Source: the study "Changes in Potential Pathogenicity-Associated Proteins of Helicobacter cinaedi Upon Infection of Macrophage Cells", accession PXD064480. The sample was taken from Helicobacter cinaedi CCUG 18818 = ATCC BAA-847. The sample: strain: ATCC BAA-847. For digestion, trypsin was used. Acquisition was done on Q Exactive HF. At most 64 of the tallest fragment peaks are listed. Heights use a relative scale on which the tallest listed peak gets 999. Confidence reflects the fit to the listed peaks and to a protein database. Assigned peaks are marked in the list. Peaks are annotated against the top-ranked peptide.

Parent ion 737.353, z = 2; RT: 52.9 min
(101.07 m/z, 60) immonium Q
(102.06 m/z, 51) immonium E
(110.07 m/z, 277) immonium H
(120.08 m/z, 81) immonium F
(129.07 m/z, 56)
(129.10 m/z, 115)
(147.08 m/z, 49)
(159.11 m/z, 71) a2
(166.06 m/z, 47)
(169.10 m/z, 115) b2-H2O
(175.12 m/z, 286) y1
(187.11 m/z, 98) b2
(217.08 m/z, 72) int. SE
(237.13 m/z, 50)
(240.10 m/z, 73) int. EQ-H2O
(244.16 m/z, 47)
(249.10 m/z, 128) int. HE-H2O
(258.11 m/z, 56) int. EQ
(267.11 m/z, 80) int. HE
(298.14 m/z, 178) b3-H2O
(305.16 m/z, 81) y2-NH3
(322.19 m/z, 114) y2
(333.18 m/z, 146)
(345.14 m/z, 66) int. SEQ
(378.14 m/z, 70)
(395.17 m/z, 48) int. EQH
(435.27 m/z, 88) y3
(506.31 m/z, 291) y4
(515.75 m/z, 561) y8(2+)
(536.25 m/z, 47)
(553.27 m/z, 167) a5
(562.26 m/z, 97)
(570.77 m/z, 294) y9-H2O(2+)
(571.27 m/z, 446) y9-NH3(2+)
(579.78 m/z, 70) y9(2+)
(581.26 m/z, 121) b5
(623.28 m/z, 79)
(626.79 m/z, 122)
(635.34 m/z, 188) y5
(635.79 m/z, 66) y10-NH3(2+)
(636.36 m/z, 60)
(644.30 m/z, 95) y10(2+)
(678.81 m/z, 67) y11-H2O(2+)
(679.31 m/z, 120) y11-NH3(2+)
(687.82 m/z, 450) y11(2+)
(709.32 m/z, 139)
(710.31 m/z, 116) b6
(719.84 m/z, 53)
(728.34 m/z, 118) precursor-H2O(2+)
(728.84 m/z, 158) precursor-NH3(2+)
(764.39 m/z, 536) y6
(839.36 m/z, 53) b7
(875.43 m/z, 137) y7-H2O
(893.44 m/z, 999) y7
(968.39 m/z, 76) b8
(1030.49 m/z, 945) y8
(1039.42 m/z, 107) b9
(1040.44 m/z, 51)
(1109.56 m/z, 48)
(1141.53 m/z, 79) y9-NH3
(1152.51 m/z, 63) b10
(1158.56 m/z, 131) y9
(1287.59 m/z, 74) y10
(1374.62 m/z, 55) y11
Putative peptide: VSEQHEEEALFR (0.99)
Modified residues: none
Matched intensity: 87%
Precursor neutral mass: 1472.691 Da
Peptide ends: one end was not made by the enzyme
Stretches of unproven order: none